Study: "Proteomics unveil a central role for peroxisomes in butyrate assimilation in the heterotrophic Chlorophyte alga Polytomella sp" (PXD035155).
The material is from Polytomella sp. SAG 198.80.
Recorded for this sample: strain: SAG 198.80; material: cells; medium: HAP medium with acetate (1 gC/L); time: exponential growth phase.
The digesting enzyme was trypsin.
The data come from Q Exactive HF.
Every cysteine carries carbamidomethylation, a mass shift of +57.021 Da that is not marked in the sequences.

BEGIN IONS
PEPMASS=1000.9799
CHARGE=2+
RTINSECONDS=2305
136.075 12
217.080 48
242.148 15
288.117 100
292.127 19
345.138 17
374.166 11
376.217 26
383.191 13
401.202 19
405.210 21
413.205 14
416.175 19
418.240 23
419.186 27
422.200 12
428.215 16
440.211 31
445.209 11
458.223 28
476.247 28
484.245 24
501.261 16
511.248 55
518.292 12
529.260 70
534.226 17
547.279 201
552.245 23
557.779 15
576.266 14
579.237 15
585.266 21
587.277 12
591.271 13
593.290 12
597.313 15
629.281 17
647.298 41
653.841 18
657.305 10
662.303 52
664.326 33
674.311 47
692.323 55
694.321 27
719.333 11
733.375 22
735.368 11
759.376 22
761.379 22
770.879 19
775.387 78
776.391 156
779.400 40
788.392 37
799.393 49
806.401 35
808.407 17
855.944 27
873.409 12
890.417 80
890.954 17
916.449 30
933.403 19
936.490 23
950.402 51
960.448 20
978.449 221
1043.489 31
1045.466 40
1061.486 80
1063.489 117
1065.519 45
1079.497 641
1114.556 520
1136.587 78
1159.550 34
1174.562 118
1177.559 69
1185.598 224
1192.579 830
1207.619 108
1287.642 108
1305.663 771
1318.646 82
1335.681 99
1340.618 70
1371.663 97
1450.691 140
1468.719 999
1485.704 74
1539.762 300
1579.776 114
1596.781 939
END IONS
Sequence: MLEAANWAPTHGLSEAFR (confidence 0.90)
Chemical formula: C89H133N25O26S
Precursor mass error: -6.1 ppm
Intensity explained: 13%
Backbone bonds with an ion: 8 of 17
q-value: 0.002
Fragment matches: 779.400 is y7; 916.449 is y8; 1114.556 is y10; 557.779 is y10 2+; 1185.598 is y11; 593.290 is y11 2+; 1371.663 is y12; 1485.704 is y13; 374.166 is b3; 445.209 is b4; 761.379 is y7-H2O; 288.117 is internal-SEA; 401.202 is internal-LSEA